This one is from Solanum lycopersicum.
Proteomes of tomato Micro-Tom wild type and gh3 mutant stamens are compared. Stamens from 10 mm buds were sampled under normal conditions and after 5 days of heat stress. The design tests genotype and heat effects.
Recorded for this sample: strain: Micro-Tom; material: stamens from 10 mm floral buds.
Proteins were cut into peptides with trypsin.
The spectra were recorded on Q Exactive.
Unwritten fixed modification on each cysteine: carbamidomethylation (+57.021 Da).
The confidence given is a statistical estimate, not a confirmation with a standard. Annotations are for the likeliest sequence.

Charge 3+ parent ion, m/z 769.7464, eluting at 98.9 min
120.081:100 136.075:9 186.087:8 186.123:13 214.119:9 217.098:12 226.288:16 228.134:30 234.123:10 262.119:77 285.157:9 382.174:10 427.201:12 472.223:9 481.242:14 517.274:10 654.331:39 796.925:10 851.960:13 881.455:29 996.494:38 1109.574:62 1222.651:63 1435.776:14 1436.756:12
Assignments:
m/z 120.081: Imm-F
m/z 186.087: internal-QG
m/z 186.123: internal-NV-CO
m/z 214.119: internal-NV
m/z 228.134: internal-NL
m/z 234.123: a(2)
m/z 262.119: b(2)
m/z 285.157: internal-VQG
m/z 472.223: b(4)-NH3
m/z 517.274: y(4)
m/z 654.331: y(5)
m/z 851.960: y(15)-NH3^2
m/z 881.455: y(7)
m/z 996.494: y(8)
m/z 1109.574: y(9)
m/z 1222.651: y(10)
m/z 1435.776: y(12)
Likeliest peptide: FNLNVQGVNVLLDNIHDINR
How sure: good
Lower-ranked matches: none
PTMs: none | Error: +1.8 ppm | Cleavages seen: 8 of 19 | Observed mass: 2306.217 Da | Residues the ladder does not order: F1-N2, L3-V8, N9-V10, N14-I15, D17-R20